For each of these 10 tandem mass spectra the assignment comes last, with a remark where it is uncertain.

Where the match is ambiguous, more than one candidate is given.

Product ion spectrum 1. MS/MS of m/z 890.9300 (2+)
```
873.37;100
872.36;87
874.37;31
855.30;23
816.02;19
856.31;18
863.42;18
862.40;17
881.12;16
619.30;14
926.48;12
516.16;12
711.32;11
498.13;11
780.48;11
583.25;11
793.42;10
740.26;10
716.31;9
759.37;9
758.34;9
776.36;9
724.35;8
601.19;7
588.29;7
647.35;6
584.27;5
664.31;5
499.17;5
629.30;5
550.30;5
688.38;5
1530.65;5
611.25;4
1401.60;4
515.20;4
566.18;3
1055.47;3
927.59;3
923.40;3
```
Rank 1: IHEGC[+57.0215]EEPATHNALAK[+4.0251]
Posterior probability: 90%
Ion assignments:
- b_7, 855.30
- b_15++, 816.02
- y_9, 926.48
- b_14++, 780.48
- y_7-H2O, 740.26
- y_7, 758.34
- b_12++, 688.38
- y_14, 1530.65
- y_13, 1401.60
- y_10, 1055.47
- y_9 isotope, 927.59

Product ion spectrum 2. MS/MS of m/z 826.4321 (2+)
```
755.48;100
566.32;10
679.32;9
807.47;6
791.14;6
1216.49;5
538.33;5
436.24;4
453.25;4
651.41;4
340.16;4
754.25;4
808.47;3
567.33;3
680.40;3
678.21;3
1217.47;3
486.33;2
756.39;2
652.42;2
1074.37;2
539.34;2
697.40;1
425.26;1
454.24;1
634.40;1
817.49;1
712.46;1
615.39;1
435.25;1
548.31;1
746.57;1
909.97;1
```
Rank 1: AAPGPGPSTFSFVPPSK[+8.0142]
Posterior probability: 65%
Ion assignments:
- y_15++, 755.48
- y_16++, 791.14
- b_13, 1216.49
- y_4, 436.24
- b_13 isotope, 1217.47

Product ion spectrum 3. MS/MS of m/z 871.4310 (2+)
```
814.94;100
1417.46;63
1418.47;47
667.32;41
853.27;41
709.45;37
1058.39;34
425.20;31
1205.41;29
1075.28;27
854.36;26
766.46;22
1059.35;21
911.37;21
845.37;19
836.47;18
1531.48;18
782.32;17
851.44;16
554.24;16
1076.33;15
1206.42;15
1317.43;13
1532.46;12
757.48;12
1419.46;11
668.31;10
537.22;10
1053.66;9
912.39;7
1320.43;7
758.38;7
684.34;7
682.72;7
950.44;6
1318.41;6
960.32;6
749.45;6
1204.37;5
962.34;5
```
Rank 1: IPNPDFFEDLEPFR[+6.0201]
Posterior probability: 99%
Ion assignments:
- y_13++, 814.94
- y_11, 1417.46
- y_11 isotope, 1418.47
- y_5, 667.32
- y_11++, 709.45
- y_8, 1058.39
- y_3, 425.20
- y_9, 1205.41
- b_9, 1075.28
- y_12++, 766.46
- y_8 isotope, 1059.35
- y_7, 911.37
- y_12, 1531.48
- y_6, 782.32
- y_4, 554.24
- b_9 isotope, 1076.33
- y_9 isotope, 1206.42
- b_11, 1317.43
- y_12 isotope, 1532.46
- y_12-H2O++, 757.48
- y_5 isotope, 668.31
- b_5, 537.22
- y_7 isotope, 912.39
- y_10, 1320.43
- b_6, 684.34
- b_11 isotope, 1318.41
- b_8, 960.32

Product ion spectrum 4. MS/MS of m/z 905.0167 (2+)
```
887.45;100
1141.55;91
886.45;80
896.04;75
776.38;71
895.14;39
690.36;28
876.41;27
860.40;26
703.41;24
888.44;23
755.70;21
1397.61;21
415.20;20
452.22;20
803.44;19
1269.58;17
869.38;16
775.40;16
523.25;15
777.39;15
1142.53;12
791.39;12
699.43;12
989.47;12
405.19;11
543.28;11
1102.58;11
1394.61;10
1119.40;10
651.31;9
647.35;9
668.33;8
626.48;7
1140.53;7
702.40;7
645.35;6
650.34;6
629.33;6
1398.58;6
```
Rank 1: QGILGAQPQLIFQPHR[+6.0201]
Posterior probability: 99%
Ion assignments:
- y_9, 1141.55
- prec-H2O++, 896.04
- y_5, 690.36
- b_9-NH3, 876.41
- y_12, 1397.61
- y_3, 415.20
- b_5-NH3, 452.22
- y_6, 803.44
- y_10, 1269.58
- b_6-NH3, 523.25
- y_9 isotope, 1142.53
- y_12++, 699.43
- b_10-NH3, 989.47
- y_4, 543.28
- b_11-NH3, 1102.58
- b_13, 1394.61
- b_7-NH3, 651.31
- b_7, 668.33
- b_7-H2O, 650.34
- y_12 isotope, 1398.58

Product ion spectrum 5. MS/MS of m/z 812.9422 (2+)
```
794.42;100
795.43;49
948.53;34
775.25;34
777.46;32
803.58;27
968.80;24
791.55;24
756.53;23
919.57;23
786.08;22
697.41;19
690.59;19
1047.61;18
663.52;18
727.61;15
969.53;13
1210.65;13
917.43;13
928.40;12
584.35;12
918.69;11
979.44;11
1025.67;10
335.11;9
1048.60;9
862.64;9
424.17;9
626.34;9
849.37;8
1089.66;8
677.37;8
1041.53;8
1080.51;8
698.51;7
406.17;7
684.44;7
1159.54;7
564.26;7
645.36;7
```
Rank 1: IGEDYVK[+8.0142]DLSQLTK[+8.0142]
Posterior probability: 99%
Ion assignments:
- y_7-H2O, 794.42
- y_7-H2O isotope, 795.43
- y_8, 948.53
- y_13++, 756.53
- y_6, 697.41
- y_9, 1047.61
- y_11++, 663.52
- y_10, 1210.65
- b_8, 928.40
- y_5, 584.35
- y_9 isotope, 1048.60
- b_6, 677.37
- b_9, 1041.53
- y_6 isotope, 698.51

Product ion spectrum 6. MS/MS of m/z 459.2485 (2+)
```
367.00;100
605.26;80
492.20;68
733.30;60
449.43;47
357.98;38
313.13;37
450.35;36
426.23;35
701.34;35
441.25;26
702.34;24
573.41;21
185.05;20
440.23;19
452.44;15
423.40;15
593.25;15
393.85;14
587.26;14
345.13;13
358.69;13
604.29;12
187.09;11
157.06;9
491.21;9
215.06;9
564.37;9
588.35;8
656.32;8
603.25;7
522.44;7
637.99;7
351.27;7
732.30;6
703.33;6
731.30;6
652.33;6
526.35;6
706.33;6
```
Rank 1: ALQIFC[+57.0215]R[+10.0083]
Posterior probability: 99%
Ion assignments:
- y_5++, 367.00
- y_4, 605.26
- y_3, 492.20
- y_5, 733.30
- b_3, 313.13
- b_4, 426.23
- b_5, 573.41
- y_1 or b_2, 185.05
- y_4-H2O, 587.26
- y_2, 345.13
- a_2, 157.06

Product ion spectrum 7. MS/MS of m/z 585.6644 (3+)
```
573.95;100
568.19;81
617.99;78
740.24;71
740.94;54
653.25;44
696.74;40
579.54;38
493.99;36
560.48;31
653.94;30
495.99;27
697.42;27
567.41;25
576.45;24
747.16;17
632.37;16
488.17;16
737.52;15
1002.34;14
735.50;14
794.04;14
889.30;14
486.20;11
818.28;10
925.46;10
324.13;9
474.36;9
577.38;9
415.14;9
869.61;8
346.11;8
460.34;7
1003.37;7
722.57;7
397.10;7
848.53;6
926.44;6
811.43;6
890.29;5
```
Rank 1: QFSSADEAALK[+4.0251]EPIIK[+4.0251]
Posterior probability: 99%
Ion assignments:
- y_11++, 617.99
- y_14++, 740.24
- y_12++, 653.25
- y_13++, 696.74
- y_14+++, 493.99
- y_10++, 560.48
- y_9++, 495.99
- b_12-H2O++, 632.37
- b_14-H2O++, 737.52
- y_6, 735.50
- b_15-H2O++, 794.04
- b_9-H2O, 889.30
- b_8-H2O, 818.28
- y_4, 474.36
- b_3-NH3, 346.11
- y_8++, 460.34
- y_7, 848.53
- b_9-H2O isotope, 890.29

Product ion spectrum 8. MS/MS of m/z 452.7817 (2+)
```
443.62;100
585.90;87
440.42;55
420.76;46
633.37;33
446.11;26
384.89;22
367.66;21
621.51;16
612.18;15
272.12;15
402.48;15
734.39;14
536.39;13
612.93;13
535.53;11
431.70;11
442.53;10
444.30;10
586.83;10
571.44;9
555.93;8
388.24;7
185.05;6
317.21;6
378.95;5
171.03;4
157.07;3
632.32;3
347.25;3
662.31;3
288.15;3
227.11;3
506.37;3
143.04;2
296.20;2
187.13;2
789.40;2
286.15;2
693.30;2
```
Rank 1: GITPLLER[+6.0201]
Posterior probability: 35%
Ion assignments:
- prec-H2O++, 443.62
- y_5, 633.37
- y_6++, 367.66
- b_3, 272.12
- y_6, 734.39
- y_4, 536.39
- y_5++, 317.21
- b_2, 171.03
- a_2, 143.04

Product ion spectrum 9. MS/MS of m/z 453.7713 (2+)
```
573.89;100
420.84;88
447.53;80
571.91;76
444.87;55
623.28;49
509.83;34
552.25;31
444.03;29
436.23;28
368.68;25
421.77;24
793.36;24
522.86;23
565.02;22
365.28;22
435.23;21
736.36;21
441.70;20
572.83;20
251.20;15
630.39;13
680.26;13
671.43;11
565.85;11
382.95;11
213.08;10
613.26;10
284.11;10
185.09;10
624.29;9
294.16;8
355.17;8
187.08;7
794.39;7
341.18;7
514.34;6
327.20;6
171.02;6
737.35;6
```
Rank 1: IGLAEEIR[+6.0201]
Posterior probability: 99%
Ion assignments:
- prec-H2O++, 444.87
- y_5, 623.28
- y_4, 552.25
- y_6++, 368.68
- y_7, 793.36
- y_6, 736.36
- b_6, 613.26
- b_3, 284.11
- y_5 isotope, 624.29
- y_2, 294.16
- b_4, 355.17
- y_7 isotope, 794.39
- a_4, 327.20
- b_2, 171.02
- y_6 isotope, 737.35

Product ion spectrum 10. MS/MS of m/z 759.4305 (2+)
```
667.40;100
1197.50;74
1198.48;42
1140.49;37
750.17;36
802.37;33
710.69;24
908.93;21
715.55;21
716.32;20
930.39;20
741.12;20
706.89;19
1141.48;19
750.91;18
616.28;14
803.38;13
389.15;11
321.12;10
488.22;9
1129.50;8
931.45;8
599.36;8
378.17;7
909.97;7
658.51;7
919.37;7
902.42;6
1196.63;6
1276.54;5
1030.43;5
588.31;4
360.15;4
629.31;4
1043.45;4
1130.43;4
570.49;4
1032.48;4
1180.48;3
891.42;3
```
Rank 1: PSK[+8.0142]GPLQSVQVFGR[+10.0083]
Posterior probability: 99%
Ion assignments:
- y_12++ or b_13++, 667.40
- y_11, 1197.50
- y_11 isotope, 1198.48
- y_10, 1140.49
- prec-H2O++, 750.17
- y_7, 802.37
- y_13++, 710.69
- y_8, 930.39
- y_10 isotope, 1141.48
- y_5, 616.28
- b_8, 803.38
- y_3, 389.15
- b_3, 321.12
- y_4, 488.22
- b_11, 1129.50
- y_8 isotope, 931.45
- b_4, 378.17
- b_9, 902.42
- b_12, 1276.54
- b_10, 1030.43
- b_6, 588.31
- b_4-H2O, 360.15
- y_9, 1043.45
- b_11 isotope, 1130.43
- y_11-NH3, 1180.48

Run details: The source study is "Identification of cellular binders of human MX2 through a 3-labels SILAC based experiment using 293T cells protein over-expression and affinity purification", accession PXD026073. Derived from Homo sapiens. Proteolysis: trypsin. The peptides were measured on LTQ Orbitrap Velos. The fragment scans are low resolution (about ±0.5 m/z).